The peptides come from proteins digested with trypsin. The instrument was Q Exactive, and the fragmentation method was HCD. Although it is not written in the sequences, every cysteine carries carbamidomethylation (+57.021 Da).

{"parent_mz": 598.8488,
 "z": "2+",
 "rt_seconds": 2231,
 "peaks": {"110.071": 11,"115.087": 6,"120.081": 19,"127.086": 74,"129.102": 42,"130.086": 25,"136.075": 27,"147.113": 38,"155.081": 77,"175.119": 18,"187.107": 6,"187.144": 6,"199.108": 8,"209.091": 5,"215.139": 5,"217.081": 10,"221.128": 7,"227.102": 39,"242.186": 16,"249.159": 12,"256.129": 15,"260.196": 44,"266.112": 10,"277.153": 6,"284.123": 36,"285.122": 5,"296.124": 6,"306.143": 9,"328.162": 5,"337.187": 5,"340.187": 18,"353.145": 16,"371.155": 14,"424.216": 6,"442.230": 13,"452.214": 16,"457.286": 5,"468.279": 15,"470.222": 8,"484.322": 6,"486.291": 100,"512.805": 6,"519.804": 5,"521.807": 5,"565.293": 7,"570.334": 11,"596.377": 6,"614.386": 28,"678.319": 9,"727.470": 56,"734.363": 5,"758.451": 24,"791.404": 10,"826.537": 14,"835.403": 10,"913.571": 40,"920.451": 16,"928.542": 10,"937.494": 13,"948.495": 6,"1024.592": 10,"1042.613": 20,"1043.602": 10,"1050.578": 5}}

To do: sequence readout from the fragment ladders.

The uncharged mass of the precursor at m/z 598.8488 (2+) is 1195.683 Da.

Series: y; read from: C-terminus; start: water plus a proton (19.018):
y1 147.113: +128.095 = K
y2 260.196: +113.083 = L/I
y4 486.291: +226.095 = a gap that fits E + P (order open)
y5 614.386: +128.095 = K
y6 727.470: +113.084 = L/I
y7 826.537: +99.067 = V
y8 913.571: +87.034 = S
y9 1042.613: +129.042 = E
Difference between MH+ and the last y ion: 154.08 = a gap that fits G + P (order open)

Start at 1.007 (a proton) and follow the b series from the N-terminus:
b2 155.081: +154.074 = a gap that fits G + P (order open)
b3 284.123: +129.042 = E
b4 371.155: +87.032 = S
b5 470.222: +99.067 = V
b 937.494: +467.272 = a gap of unknown composition
b 1050.578: +113.084 = L/I
Spacing between the final b ion and MH+ minus water: 128.10 = K

Together the steps give [gap 154.074]ESVLK[gap 226.095]LK, with each open stretch written as its mass. Leu and Ile weigh the same, so both are written L.

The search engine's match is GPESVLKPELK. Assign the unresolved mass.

154.074: GP, 154.074 by calculation
226.095: PE, 226.095 by calculation
The whole peptide comes to 1195.681 Da, against 1195.683 measured.

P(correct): 0.99
Peak labels: 147.113 = y1 +K, 260.196 = y2 +L, 486.291 = y4 +PE, 614.386 = y5 +K, 727.470 = y6 +L, 826.537 = y7 +V, 913.571 = y8 +S, 457.286 = y8++, 1042.613 = y9 +E, 521.807 = y9++, 570.334 = y10++ +P, 155.081 = b2 +GP, 284.123 = b3 +E, 371.155 = b4 +S, 470.222 = b5 +V, 937.494 = b9, 1050.578 = b10 +L, 129.102 = y1-H2O, 130.086 = y1-NH3, 242.186 = y2-H2O, 468.279 = y4-H2O, 596.377 = y5-H2O, 1024.592 = y9-H2O, 512.805 = y9-H2O++, 266.112 = b3-H2O, 353.145 = b4-H2O, 452.214 = b5-H2O, 565.293 = b6-H2O, 127.086 = a2, 256.129 = a3, 442.230 = a5, 187.107 = internal SV, 199.108 = internal PE-CO, 209.091 = internal PE-H2O, 217.081 = internal ES, 227.102 = internal PE, 340.187 = internal PEL